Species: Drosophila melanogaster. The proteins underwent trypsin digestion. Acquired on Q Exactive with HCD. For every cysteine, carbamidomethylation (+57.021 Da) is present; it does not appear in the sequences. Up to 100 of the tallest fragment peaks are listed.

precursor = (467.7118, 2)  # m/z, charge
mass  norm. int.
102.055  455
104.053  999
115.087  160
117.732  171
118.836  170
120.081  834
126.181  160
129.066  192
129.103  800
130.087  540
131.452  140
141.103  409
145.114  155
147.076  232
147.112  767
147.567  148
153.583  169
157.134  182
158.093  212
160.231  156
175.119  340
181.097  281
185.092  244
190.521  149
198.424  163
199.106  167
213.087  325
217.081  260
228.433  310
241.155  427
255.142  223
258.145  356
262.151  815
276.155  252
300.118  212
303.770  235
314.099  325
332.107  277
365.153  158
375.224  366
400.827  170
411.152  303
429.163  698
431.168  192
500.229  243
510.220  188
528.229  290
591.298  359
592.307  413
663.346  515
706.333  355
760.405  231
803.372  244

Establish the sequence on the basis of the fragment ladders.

For the precursor at m/z 467.7118 in charge state 2+, the neutral mass is 933.409 Da.

y ions, from the C-terminus, starting at water plus a proton (19.018):
y1 147.112: +128.094 = K
y2 276.155: +129.043 = E
y3 375.224: +99.069 = V
y5 591.298: +216.074 = a mass that would fit D + T, or E + S
y6 706.333: +115.035 = D
y7 803.372: +97.039 = P
Step from the last y ion to MH+: 131.04 = M

What the steps support is MPD[gap 216.074]VEK; they leave the rest open.

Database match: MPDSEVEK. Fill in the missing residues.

The gap of 216.074 is SE, calculated 216.075.
Whole peptide: calculated 933.411 Da, measured 933.409.

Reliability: 0.99
Assigned peaks: 102.055 = E immonium; 104.053 = M immonium; 129.103 = y1-18; 130.087 = y1-17; 147.112 = y1; 258.145 = y2-18; 276.155 = y2; 300.118 = internal PDS; 314.099 = internal DSE-18; 332.107 = internal DSE; 375.224 = y3; 429.163 = internal PDSE; 528.229 = internal PDSEV; 591.298 = y5; 706.333 = y6; 803.372 = y7